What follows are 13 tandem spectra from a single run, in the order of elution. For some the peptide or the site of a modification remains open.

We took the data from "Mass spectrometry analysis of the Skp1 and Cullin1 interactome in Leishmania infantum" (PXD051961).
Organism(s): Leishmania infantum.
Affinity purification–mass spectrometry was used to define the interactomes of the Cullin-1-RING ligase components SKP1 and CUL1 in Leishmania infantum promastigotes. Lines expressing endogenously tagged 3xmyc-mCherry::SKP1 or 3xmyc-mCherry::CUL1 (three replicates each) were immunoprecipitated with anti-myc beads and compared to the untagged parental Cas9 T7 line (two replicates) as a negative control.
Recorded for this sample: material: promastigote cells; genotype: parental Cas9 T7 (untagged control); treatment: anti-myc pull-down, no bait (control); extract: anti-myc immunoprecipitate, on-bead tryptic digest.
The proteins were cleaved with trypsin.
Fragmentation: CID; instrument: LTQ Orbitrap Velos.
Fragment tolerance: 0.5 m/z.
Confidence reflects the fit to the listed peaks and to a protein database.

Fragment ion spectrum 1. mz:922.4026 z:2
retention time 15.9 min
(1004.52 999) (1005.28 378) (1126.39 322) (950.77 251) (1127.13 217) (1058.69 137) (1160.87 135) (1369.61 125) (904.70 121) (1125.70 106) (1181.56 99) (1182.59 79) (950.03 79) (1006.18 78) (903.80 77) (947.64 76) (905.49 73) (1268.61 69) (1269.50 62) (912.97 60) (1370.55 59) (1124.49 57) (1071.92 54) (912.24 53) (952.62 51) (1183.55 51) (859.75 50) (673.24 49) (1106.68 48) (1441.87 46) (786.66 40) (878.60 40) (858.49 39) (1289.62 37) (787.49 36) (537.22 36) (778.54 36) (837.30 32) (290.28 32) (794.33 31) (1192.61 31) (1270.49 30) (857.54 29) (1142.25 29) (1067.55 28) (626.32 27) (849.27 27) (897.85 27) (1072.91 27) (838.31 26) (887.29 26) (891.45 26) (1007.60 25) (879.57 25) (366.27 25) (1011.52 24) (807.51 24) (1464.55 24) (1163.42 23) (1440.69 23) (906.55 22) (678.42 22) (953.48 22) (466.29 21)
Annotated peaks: {"1369.61": "y14", "1181.56": "y12", "1182.59": "y12 isotope", "1268.61": "y13", "1269.50": "y13 isotope", "912.97": "precursor-H2O^2+", "1370.55": "y14 isotope", "1124.49": "y11", "1289.62": "b14-NH3", "537.22": "y5", "837.30": "y8", "1067.55": "y10", "891.45": "b10", "1464.55": "b16", "1440.69": "y15", "466.29": "y4"}
Leading candidate: TAVMATSGGDDGDQASGFR picked at isotope +1
Match probability: 99%
Other contenders: -
Modifications: none
Elemental formula: C73H115N23O31S
Cleavages seen: 11 of 18

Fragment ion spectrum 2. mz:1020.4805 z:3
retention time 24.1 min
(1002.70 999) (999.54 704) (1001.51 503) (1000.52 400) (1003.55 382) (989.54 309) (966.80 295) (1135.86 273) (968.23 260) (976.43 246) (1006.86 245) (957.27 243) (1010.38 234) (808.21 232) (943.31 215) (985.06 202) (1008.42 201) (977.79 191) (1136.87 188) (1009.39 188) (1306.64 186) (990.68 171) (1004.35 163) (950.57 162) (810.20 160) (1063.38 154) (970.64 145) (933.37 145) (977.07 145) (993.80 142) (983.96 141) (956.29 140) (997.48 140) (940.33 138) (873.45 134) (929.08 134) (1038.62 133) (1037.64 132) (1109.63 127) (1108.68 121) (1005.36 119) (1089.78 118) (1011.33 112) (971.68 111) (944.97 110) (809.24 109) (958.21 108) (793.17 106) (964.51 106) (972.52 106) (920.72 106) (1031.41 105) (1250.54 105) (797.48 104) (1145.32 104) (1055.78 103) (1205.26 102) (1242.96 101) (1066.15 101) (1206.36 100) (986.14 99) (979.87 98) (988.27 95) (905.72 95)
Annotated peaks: {"1002.70": "b20-H2O^2+", "999.54": "b8", "1000.52": "b8 isotope", "950.57": "y9", "933.37": "y20^2+ or y9-NH3", "1037.64": "y10", "1108.68": "y11", "1250.54": "y13"}
Leading candidate: HQYC[Carbamidomethyl]SLPLPPEPSSSAGAAASDSVSNSDVK picked at isotope +1
Match probability: 55%
Other contenders: none of these (45%)

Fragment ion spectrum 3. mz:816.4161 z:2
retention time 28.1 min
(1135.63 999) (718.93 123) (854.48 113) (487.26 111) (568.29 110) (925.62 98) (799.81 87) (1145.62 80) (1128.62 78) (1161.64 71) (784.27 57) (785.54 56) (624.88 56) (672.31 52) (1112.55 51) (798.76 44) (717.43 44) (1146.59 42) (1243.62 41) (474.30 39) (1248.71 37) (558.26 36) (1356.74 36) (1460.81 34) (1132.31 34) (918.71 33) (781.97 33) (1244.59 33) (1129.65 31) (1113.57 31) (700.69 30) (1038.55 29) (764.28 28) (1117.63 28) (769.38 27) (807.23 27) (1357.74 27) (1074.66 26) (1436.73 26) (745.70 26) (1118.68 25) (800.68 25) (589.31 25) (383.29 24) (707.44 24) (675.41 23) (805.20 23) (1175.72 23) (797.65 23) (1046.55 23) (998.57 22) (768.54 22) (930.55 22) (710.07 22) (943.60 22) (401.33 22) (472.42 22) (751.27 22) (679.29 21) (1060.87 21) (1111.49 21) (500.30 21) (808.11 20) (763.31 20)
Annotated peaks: {"487.26": "y4", "1145.62": "b10", "1128.62": "b10-NH3", "785.54": "y7", "672.31": "y6", "1112.55": "y10", "1146.59": "b10 isotope", "1243.62": "y11", "558.26": "y5", "1356.74": "y12", "1244.59": "y11 isotope", "1129.65": "b10-NH3 isotope", "1113.57": "y10 isotope", "1117.63": "a10", "1357.74": "y12 isotope", "1074.66": "b9", "1046.55": "a9", "998.57": "y9"}
Leading candidate: FQIMNNVLNAPENK
Match probability: 99%
Other contenders: -
Modifications: none
Elemental formula: C71H114N20O22S
Cleavages seen: 8 of 13
Termini: one end was not made by the enzyme

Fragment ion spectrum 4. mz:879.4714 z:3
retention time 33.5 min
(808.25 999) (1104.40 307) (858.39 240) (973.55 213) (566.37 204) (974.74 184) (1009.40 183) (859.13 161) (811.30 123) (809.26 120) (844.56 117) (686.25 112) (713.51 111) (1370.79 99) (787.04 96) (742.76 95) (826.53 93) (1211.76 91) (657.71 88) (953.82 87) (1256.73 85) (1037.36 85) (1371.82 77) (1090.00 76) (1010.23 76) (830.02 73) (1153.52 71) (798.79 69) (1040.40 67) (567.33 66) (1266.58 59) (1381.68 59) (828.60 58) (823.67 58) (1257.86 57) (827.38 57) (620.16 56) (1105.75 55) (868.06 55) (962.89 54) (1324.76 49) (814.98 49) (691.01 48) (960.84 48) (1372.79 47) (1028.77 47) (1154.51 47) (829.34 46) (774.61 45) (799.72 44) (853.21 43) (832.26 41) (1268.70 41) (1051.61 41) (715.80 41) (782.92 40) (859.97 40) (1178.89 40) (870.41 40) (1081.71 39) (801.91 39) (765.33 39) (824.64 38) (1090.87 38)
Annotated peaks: {"844.56": "y7", "713.51": "b6", "742.76": "y13^2+", "826.53": "b7", "953.82": "b17^2+ or y17-H2O^2+", "1256.73": "y11", "1257.86": "y11 isotope", "827.38": "b7 isotope", "691.01": "b12^2+"}
Leading candidate: EEVVQQLLTLNLEDAPLWAELGR
Match probability: 40%
Other contenders: none of these (60%)

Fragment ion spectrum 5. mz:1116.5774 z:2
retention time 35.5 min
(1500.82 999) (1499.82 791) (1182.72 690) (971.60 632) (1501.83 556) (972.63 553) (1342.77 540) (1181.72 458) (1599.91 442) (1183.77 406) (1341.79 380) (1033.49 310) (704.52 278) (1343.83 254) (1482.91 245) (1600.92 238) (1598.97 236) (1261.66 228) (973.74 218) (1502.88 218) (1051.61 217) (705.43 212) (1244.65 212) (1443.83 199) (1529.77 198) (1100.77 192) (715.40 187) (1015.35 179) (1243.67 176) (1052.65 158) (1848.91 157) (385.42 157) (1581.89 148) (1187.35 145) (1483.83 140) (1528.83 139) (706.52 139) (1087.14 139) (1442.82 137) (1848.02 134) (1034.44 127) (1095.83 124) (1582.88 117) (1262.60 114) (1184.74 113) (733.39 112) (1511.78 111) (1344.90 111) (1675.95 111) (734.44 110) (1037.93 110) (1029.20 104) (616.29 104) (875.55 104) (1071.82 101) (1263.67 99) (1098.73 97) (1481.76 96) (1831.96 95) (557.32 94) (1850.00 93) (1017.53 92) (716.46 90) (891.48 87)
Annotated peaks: {"1500.82": "a16", "1499.82": "y14", "971.60": "y9", "1181.72": "y11", "1341.79": "y12", "1033.49": "b11-H2O", "704.52": "y6", "1598.97": "y15", "1261.66": "b13", "1051.61": "b11", "715.40": "b8-H2O", "1243.67": "b13-H2O", "1052.65": "b11 isotope", "1848.91": "b19 isotope", "385.42": "y3", "1581.89": "y15-NH3", "1528.83": "b16", "1442.82": "y13", "1848.02": "b19", "1034.44": "b11-H2O isotope", "1582.88": "y15-NH3 isotope", "1262.60": "b13 isotope", "733.39": "b8", "1675.95": "b17", "616.29": "b7-H2O", "557.32": "y5", "716.46": "b8-H2O isotope", "891.48": "b10"}
Leading candidate: SASSDSVVGTC[Carbamidomethyl]PLPAVFTAPIR
Match probability: 90%
Other contenders: -
Modifications: carbamidomethylation on C11
Elemental formula: C97H158N26O32S
Cleavages seen: 9 of 21
Termini: one end was not made by the enzyme

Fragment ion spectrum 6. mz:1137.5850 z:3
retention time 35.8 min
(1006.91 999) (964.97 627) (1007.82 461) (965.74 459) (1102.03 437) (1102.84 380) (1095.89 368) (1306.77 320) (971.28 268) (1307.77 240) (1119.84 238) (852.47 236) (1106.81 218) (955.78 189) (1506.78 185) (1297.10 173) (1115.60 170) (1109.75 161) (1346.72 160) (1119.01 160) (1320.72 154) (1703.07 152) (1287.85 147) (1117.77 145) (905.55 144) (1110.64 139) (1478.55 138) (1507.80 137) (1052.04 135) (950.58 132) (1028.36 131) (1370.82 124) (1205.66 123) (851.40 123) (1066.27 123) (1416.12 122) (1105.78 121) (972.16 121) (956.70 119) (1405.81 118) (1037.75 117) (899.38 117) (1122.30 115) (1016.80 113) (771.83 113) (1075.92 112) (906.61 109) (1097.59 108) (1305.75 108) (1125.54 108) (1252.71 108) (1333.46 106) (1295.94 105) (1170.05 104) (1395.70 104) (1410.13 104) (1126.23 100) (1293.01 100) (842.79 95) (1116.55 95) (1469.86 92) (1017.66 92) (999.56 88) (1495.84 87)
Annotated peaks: no assignments
Leading candidate: no confident match

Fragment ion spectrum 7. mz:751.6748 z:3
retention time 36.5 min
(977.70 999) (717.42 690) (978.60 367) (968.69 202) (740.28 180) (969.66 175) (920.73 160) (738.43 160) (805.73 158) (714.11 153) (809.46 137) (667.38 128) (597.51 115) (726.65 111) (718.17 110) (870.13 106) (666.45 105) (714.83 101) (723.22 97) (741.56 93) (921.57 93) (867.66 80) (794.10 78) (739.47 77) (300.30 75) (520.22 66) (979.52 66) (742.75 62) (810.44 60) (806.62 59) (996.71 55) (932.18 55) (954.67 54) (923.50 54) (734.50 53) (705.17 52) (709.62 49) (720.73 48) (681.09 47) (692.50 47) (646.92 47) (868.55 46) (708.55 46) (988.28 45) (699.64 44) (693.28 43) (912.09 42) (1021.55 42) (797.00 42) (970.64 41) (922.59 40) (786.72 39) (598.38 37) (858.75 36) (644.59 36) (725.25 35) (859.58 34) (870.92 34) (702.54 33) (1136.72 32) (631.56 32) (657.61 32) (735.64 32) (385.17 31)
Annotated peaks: {"977.70": "y17^2+", "968.69": "y17-H2O^2+", "920.73": "y16^2+", "738.43": "y6", "805.73": "y14^2+", "714.11": "b12-H2O^2+", "809.46": "y7", "667.38": "y5", "870.13": "y15^2+", "666.45": "b11^2+", "723.22": "b12^2+", "741.56": "y13^2+", "867.66": "b15^2+", "794.10": "b14^2+", "739.47": "y6 isotope", "300.30": "b2", "520.22": "y4", "810.44": "y7 isotope", "932.18": "b16^2+", "631.56": "y11^2+"}
Leading candidate: LWNTEQGYESTLAAFEESR plus a sodium ion in place of a proton (+21.982 Da), site not determined
Match probability: 90%
Other contenders: -

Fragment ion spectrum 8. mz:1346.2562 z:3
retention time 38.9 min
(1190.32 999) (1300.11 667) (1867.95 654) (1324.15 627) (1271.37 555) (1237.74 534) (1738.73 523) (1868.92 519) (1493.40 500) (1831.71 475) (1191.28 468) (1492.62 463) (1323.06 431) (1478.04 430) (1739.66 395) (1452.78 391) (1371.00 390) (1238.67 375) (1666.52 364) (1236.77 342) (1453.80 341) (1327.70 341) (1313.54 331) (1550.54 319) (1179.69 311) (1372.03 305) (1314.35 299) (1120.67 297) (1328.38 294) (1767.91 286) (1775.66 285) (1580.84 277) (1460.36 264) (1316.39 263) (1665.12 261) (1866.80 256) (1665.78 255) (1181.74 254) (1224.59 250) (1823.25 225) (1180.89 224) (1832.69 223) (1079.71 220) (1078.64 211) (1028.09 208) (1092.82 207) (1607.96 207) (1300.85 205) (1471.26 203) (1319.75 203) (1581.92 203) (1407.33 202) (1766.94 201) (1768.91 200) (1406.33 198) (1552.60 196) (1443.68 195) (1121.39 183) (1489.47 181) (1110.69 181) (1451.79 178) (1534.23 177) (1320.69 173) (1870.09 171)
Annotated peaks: {"1300.11": "y24^2+", "1271.37": "y23^2+", "1738.73": "y33^2+", "1831.71": "y35^2+", "1492.62": "y29^2+", "1371.00": "y26^2+", "1550.54": "y30^2+", "1775.66": "b35^2+", "1665.12": "y32^2+", "1224.59": "b12", "1092.82": "y19^2+", "1607.96": "y31^2+", "1766.94": "b35-H2O^2+", "1121.39": "y20^2+", "1110.69": "y32^3+"}
Leading candidate: GTNTDAFDDDGDAAAGGEDGEADELDHFTVEQ[Deamidated]LGLIPEK picked at isotope +1
Match probability: 35%
Other contenders: none of these (65%)

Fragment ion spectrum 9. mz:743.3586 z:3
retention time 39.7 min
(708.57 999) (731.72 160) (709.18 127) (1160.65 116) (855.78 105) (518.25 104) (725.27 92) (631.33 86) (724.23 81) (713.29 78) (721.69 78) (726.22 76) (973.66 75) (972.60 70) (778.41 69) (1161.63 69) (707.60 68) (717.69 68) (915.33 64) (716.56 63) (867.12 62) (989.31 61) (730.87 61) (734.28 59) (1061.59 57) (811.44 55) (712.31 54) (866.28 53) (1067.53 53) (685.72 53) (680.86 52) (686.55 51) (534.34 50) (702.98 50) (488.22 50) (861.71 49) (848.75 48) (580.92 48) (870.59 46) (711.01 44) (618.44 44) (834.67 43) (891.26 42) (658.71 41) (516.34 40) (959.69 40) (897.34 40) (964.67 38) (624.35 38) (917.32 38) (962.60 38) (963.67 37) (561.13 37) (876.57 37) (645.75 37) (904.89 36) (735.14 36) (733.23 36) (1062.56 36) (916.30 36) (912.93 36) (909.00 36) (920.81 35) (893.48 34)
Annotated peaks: {"1160.65": "b11", "855.78": "b16^2+", "518.25": "y4", "725.27": "b14^2+", "631.33": "y5", "778.41": "y6", "1161.63": "b11 isotope", "1061.59": "b10", "1067.53": "y9", "488.22": "b5", "1062.56": "b10 isotope", "893.48": "y7"}
Leading candidate: GILGFTDDELVSSDFINDNR picked at isotope +1
Match probability: 90%
Other contenders: -
Modifications: none
Elemental formula: C96H147N25O36
Cleavages seen: 7 of 19

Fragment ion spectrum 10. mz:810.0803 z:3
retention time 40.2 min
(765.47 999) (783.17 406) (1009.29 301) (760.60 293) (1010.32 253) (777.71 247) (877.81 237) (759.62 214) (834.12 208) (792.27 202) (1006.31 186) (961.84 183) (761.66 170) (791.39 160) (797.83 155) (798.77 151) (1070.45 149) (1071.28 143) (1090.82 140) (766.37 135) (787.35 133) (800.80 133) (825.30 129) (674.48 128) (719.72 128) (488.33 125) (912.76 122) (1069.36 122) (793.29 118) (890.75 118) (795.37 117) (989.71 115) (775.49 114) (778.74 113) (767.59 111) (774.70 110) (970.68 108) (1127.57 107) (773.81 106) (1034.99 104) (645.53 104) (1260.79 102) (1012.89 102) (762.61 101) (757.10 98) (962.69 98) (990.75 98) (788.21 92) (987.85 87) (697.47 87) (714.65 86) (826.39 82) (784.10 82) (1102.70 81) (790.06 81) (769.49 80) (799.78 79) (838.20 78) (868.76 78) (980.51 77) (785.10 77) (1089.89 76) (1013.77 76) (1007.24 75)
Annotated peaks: {"777.71": "b14^2+ or y15-H2O^2+", "877.81": "b16^2+", "834.12": "b15^2+", "1006.31": "b19^2+", "674.48": "y6", "488.33": "y4", "989.71": "y9", "970.68": "b18^2+", "1102.70": "y10", "868.76": "b16-H2O^2+"}
Leading candidate: TTLNC[Carbamidomethyl]EHVLADALDLSSVAELR picked at isotope +1
Match probability: 70%
Other contenders: none of these (30%)

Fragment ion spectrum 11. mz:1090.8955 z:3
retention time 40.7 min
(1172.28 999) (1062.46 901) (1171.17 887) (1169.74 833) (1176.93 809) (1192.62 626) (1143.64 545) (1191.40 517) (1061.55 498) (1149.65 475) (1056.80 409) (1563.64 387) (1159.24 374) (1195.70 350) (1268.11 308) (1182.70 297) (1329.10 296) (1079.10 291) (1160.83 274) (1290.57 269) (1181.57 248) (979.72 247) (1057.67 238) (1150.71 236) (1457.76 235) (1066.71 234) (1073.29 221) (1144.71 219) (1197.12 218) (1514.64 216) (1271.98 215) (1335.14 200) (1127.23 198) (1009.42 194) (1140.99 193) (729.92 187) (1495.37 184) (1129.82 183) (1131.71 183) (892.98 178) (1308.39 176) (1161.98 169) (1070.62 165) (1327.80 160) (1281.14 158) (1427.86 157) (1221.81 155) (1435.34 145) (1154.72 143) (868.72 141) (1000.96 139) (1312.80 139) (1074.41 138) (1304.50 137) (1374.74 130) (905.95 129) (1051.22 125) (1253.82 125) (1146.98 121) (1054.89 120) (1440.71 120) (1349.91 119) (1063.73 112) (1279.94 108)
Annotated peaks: {"1143.64": "y12", "1061.55": "y21^2+", "1149.65": "b11", "1056.80": "y11", "1057.67": "y11 isotope", "1150.71": "b11 isotope", "1457.76": "y14", "1144.71": "y12 isotope", "1127.23": "y22^2+", "1374.74": "b13"}
Leading candidate: AM[Oxidation]VTLSNGVQ[Deamidated]MPQLGLGVWQSPAGEVTANAVK
Match probability: 40%
Other contenders: AMVTLSNGVQM[Oxidation]PQLGLGVWQSPAGEVTANAVK picked at isotope +1 (20%); AMVTLSN[Deamidated]GVQM[Oxidation]PQLGLGVWQSPAGEVTANAVK (20%); none of these (20%)

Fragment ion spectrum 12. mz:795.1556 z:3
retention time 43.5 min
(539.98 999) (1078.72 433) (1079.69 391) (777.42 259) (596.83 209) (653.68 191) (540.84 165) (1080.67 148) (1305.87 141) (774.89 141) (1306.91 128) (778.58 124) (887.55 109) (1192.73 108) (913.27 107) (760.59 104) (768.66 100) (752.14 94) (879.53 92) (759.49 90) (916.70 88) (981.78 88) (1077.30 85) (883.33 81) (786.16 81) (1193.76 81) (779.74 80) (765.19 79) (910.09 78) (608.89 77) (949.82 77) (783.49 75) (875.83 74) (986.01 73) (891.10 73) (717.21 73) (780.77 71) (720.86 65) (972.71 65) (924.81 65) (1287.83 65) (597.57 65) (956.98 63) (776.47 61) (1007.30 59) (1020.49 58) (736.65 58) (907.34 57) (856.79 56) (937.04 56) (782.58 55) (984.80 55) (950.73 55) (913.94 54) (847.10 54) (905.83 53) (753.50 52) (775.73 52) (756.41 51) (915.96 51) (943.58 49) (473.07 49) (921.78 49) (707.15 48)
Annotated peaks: {"539.98": "y11^2+", "1078.72": "y11", "596.83": "b13^2+ or y12^2+", "653.68": "b14^2+", "1305.87": "b14", "1306.91": "b14 isotope", "1192.73": "b13", "1193.76": "b13 isotope", "972.71": "y20^2+", "937.04": "y19^2+", "984.80": "b21^2+"}
Leading candidate: IGVIGATVTAPVLLPPQVAIGAIGR
Match probability: 90%
Other contenders: -
Modifications: none
Elemental formula: C110H191N29O29
Cleavages seen: 5 of 24
Termini: one end was not made by the enzyme

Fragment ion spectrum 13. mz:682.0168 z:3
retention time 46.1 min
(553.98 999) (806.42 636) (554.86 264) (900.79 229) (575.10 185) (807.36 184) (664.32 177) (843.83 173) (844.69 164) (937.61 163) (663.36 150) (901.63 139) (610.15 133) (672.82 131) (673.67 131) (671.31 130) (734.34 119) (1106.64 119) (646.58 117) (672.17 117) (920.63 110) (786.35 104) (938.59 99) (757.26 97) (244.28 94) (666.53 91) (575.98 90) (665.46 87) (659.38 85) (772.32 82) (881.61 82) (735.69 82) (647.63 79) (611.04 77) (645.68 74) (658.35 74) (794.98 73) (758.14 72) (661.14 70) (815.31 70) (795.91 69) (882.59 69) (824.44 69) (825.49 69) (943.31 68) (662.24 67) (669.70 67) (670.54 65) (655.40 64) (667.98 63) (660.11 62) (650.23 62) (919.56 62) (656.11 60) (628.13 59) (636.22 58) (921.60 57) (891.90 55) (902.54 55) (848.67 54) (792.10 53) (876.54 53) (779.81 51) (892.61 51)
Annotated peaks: {"553.98": "y9^2+", "843.83": "y14^2+", "734.34": "y6", "1106.64": "y9", "786.35": "y13^2+ or b14-H2O^2+", "244.28": "y2", "881.61": "y7", "794.98": "b14^2+", "656.11": "b12^2+"}
Leading candidate: SASLN[Deamidated]GFFLPQFYDVIPK
Match probability: 45%
Other contenders: SASLNGFFLPQ[Deamidated]FYDVIPK (20%); none of these (35%)